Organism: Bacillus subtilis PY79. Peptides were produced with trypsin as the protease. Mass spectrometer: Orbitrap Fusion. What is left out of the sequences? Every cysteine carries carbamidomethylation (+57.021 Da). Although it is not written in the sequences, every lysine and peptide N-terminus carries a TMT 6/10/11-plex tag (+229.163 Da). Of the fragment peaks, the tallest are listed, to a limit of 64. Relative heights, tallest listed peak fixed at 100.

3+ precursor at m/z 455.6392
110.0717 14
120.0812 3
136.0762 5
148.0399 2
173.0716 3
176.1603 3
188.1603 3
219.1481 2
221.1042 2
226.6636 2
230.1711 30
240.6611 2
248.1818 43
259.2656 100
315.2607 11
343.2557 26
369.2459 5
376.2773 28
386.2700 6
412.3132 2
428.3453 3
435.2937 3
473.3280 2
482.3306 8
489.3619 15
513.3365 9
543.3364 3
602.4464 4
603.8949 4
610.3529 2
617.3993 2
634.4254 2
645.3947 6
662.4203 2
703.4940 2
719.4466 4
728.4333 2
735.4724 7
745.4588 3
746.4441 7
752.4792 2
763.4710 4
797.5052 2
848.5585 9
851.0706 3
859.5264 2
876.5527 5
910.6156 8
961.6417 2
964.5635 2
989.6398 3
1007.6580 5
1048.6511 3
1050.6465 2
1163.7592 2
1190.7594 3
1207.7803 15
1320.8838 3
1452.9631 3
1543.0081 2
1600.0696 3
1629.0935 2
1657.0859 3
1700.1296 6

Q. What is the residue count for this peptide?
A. 7 amino acid residues.

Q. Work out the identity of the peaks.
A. 376.28: y1 | 489.36: y2 | 602.45: y3 | 703.49: y4 | 386.27: b1 | 662.42: b3 | 763.47: b4 | 876.55: b5 | 989.64: b6 | 482.33: b2-NH3 | 645.39: b3-NH3 | 745.46: b4-H2O | 746.44: b4-NH3 | 859.53: b5-NH3 | 634.43: a3 | 735.47: a4 | 848.56: a5 | 961.64: a6 | 136.08: imm. Y | 230.17: whole tag

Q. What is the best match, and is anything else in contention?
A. RIYTLLK 99%

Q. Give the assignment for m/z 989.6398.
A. m/z 989.6398 represents b6, namely the first 6 residues (RIYTLL), charge 1+.

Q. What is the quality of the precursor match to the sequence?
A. Expected m/z 455.6392; deviation +0.1 ppm.

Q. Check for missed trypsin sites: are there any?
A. 1, on the C-terminal side of R1.

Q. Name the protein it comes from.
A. Probable cell division protein WhiA (whiA, O06975), residues 56 to 62.